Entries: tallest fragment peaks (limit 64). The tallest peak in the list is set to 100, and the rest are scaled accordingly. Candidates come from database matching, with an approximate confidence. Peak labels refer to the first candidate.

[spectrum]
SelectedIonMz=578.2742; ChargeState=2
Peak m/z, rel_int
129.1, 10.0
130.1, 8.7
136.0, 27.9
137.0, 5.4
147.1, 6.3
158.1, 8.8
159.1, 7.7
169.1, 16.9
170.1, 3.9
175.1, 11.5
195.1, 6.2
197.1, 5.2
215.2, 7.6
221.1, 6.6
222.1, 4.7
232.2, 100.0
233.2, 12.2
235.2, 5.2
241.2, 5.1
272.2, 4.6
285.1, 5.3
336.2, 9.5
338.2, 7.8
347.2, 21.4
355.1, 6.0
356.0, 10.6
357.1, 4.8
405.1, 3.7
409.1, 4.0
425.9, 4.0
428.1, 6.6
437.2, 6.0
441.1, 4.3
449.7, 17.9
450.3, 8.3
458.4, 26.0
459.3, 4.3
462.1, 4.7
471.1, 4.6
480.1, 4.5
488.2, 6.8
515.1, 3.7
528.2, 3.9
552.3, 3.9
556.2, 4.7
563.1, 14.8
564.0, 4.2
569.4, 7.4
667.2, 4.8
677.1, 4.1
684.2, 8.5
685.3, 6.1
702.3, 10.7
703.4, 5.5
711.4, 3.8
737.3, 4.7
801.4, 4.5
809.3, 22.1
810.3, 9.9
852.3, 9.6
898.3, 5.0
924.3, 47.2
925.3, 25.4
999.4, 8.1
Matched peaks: 175.1: y1, 232.2: y2, 347.2: y3, 462.1: y4, 563.1: y5, 458.4: y8^2+, 241.2: b2, 338.2: b3, 437.2: b4, 809.3: b7, 924.3: b8, 158.1: y1-17, 215.2: y2-17, 702.3: y6-17, 801.4: y7-17, 409.1: a4, 569.4: precursor-18^2+, 564.0: y5 iso1, 703.4: y6-17 iso1, 810.3: b7 iso1, 925.3: b8 iso1
Best match: (-17.03)-QEPVRTDDGR [very high]
Modified residues: cyclisation to pyroglutamate on the N-terminus
Molecular formula: C46H74N16O19
Theoretical neutral mass: 1154.5316 Da
Mass error: +1.9 ppm
Share of listed intensity explained: 54%
Cleavages seen: 8 of 9
Protein: Rho-related GTP-binding protein RhoB (Rhob, P62746)
Location: 136-145
Observed mass: 1154.534 Da
Order taken from the database: Q1-E2

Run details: The sample material stems from Mus musculus. Conditions of this sample: material: spinal cord lysate; extract: SDS-PAGE gel slice, in-gel trypsin digest. The peptides were measured on Orbitrap Fusion Lumos. Low-resolution MS/MS; allow 0.5 m/z on fragment masses.